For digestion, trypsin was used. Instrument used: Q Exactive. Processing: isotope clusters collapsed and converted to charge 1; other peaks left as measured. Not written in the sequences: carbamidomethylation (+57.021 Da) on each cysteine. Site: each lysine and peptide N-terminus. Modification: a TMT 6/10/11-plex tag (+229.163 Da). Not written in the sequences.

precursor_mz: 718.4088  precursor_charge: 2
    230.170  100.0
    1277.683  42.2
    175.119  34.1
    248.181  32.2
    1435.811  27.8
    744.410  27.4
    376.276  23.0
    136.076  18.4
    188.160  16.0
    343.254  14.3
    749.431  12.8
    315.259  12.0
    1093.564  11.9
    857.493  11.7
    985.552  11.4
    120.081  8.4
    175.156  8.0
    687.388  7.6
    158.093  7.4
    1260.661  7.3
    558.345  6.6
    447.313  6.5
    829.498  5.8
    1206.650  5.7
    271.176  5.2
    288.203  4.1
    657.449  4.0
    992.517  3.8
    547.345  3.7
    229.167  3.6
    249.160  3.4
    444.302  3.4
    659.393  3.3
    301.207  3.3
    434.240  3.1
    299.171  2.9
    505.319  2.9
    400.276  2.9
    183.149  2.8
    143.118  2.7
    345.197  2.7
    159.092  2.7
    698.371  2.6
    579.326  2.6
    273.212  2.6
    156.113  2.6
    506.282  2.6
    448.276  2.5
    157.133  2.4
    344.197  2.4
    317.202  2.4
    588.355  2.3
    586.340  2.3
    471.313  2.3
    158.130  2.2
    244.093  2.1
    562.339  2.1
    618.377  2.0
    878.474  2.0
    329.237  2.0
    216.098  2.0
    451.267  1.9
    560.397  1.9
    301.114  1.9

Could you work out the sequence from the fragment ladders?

A precursor at m/z 718.4088 with charge 2+ means a neutral mass of 1434.803 Da.

y series, C-terminal end first, starting from the mass of water plus a proton (19.018):
y1 175.119: +156.101 = R
y2 288.203: +113.084 = L/I
y3 451.267: +163.064 = Y
y4 579.326: +128.059 = Q
y6 749.431: +170.105 = perhaps A + V, or G + L/I (order unknown)
y7 878.474: +129.043 = E
y8 992.517: +114.043 = N
y9 1093.564: +101.047 = T
Beyond the last y ion, up to the whole peptide (MH+): 342.25 = L/I with the terminal +229.16

Reading the b ions from the N-terminus, with a proton (1.007) as the start:
b1 343.254: +342.247 = L/I with the terminal +229.16
b2 444.302: +101.048 = T
b3 558.345: +114.043 = N
b4 687.388: +129.043 = E
b5 744.410: +57.022 = G
b6 857.493: +113.083 = L/I
b7 985.552: +128.059 = Q
Delta mass, final b ion to full peptide (MH+ minus water): 432.25 = an unassigned stretch

The matching sequence is LTNEGIQYLR, which has a calculated mass of 1434.803 Da. The masses do not tell L from I, so that choice is not read from the ladders.

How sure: almost certain
Fragment matches: imm Y = 136.08 | y1-NH3 = 158.09 | y1 = 175.12 | tag ion = 230.17 | y2-NH3 = 271.18 | y2 = 288.20 | internal-GIQ = 299.17 | internal-NEG = 301.11 | a1 = 315.26 | b1 = 343.25 | y3-NH3 = 434.24 | b2 = 444.30 | y3 = 451.27 | b3 = 558.35 | y4 = 579.33 | a4 = 659.39 | b4 = 687.39 | b5 = 744.41 | y6 = 749.43 | a6 = 829.50 | b6 = 857.49 | y7 = 878.47 | b7 = 985.55 | y8 = 992.52 | y9 = 1093.56 | precursor = 1435.81